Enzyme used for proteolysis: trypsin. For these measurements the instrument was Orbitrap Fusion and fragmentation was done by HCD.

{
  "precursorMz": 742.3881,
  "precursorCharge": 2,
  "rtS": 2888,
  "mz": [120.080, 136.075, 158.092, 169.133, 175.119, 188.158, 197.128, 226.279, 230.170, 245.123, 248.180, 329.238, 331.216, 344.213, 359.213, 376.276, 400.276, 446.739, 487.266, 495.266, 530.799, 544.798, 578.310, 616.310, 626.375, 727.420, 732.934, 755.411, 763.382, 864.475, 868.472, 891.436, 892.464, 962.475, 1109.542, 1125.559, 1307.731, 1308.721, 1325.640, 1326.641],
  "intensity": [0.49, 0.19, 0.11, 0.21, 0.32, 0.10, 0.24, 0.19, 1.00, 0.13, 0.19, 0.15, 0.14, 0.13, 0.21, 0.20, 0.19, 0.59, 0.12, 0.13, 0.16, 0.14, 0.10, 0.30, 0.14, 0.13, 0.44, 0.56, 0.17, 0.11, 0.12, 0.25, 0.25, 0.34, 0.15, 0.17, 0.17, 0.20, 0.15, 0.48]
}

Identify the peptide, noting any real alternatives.
(tmt)-EQEFQAFLSR - secure, 99%

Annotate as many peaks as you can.
* 175.12 = y1+
* 868.47 = y7+
* 1125.56 = y9+
* 359.21 = b1+
* 487.27 = b2+
* 616.31 = b3+
* 763.38 = b4+
* 891.44 = b5+
* 962.48 = b6+
* 1109.54 = b7+
* 158.09 = y1-NH3+
* 245.12 = y2-NH3+
* 331.22 = a1+
* 120.08 = imm. F
* 230.17 = tag ion

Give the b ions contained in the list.
b1, b2, b3, b4, b5, b6 and b7.